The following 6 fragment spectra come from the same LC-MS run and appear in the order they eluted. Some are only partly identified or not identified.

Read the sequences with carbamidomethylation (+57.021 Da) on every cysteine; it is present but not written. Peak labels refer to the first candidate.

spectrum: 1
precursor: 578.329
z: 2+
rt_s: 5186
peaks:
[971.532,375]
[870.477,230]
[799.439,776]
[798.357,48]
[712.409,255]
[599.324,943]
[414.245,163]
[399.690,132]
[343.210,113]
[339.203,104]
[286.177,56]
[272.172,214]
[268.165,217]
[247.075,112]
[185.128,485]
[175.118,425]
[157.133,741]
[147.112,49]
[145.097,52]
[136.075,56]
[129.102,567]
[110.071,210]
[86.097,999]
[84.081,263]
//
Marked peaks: y1 (175.118), y2 (272.172), y3 (343.210), y4 (414.245), y6 (599.324), y7 (712.409), y8 (799.439), y9 (870.477), y10 (971.532), b2 (185.128), b3 (286.177), b3-H2O (268.165), b4-H2O (339.203), a2 (157.133), imm L/I (86.097)
Proposed peptide: ALTASLGQAAPR
Confidence: possible
Also possible: AITASLGQAAPR, possible

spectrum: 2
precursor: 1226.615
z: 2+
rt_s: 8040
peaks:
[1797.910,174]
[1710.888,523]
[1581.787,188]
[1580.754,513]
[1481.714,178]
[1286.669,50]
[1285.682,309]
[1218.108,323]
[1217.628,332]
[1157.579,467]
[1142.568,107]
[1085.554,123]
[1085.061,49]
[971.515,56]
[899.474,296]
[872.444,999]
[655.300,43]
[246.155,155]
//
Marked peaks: y2 (246.155), y8 (872.444), y9 (971.515), y11 (1157.579), y12 (1285.682), y16 (1710.888), y17 (1797.910), y17++ (899.474), y20++ (1085.061), y21++ (1142.568), b6 (655.300), b14 (1481.714), b15 (1580.754), precursor-H2O++ (1217.628), precursor-NH3++ (1218.108), y20++ M+1 (1085.554)
Proposed peptide: APDELESPQSIKGEVPGTLEEAR
Confidence: probable

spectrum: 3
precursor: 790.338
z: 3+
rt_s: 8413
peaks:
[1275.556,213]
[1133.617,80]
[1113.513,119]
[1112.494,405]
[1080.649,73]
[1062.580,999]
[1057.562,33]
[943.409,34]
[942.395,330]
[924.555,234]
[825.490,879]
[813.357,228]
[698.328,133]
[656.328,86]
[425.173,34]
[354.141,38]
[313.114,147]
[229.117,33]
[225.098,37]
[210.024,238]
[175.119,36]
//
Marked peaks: y1 (175.119), y5 (698.328), y6 (813.357), y7 (942.395), y9 (1112.494), y10 (1275.556), b2 (225.098)
Proposed peptide: HSGYGKDMSMYGLEDYTCVR
Confidence: probable

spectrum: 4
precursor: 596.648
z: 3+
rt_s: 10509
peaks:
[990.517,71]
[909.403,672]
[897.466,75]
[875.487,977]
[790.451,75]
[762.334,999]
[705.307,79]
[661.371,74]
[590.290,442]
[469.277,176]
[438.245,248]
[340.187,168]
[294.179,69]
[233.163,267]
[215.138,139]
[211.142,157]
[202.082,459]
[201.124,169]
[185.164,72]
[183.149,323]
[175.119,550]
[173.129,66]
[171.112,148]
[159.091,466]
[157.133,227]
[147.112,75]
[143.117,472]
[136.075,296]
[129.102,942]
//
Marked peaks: y1 (175.119), y5 (590.290), y6 (705.307), y7 (762.334), y8 (909.403), b2 (171.112), b5 (469.277), a2 (143.117)
Proposed peptide: AVQGLPITVFGDGEQTR
Confidence: probable

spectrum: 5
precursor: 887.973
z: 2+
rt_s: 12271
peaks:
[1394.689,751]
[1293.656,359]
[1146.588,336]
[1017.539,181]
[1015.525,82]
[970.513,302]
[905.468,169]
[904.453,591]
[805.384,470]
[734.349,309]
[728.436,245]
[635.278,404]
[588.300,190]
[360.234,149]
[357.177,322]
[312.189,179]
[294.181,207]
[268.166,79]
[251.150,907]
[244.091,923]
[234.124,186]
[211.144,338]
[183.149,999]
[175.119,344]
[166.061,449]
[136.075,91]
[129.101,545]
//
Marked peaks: y5 (635.278), y6 (734.349), y7 (805.384), y8 (904.453), y9 (1017.539), y10 (1146.588), y11 (1293.656), y12 (1394.689), b3 (268.166), y1-H2O (129.101), internal PIT-H2O (294.181), internal PIT (312.189), internal PITFE (588.300)
Proposed peptide: VAPITFEIVAVNMDQK
Confidence: confident

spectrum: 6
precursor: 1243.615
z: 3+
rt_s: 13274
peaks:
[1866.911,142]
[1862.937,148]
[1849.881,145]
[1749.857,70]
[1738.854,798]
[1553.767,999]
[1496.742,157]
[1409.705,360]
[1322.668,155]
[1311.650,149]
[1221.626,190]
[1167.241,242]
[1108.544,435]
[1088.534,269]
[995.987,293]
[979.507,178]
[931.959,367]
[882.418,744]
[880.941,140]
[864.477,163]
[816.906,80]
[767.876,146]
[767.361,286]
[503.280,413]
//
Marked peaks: y4 (503.280), y7 (864.477), y8 (979.507), y9 (1108.544), y10 (1221.626), y11 (1322.668), y12 (1409.705), y13 (1496.742), y14 (1553.767), y16 (1738.854), y17 (1866.911), y32++ (1749.857), b16++ (882.418), b17 (1862.937), b17++ (931.959), b18++ (995.987), b20++ (1088.534), y17-NH3 (1849.881)
Proposed peptide: VMPSISHFHLGADIEEVQGQGSSTLEDTFIDQLK
Confidence: probable

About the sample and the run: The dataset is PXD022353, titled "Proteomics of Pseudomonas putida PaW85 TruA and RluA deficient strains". The sample derives from Pseudomonas putida KT2440. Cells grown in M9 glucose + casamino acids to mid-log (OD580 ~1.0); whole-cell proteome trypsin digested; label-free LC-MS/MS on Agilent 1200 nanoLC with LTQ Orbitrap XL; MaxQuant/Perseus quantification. Sample details: strain: PaW85 (KT2440 isogenic); material: whole cells; genotype: wild type; medium: M9 glucose + casamino acids; time: mid-log phase. Protease: trypsin. Instrument | LTQ Orbitrap XL.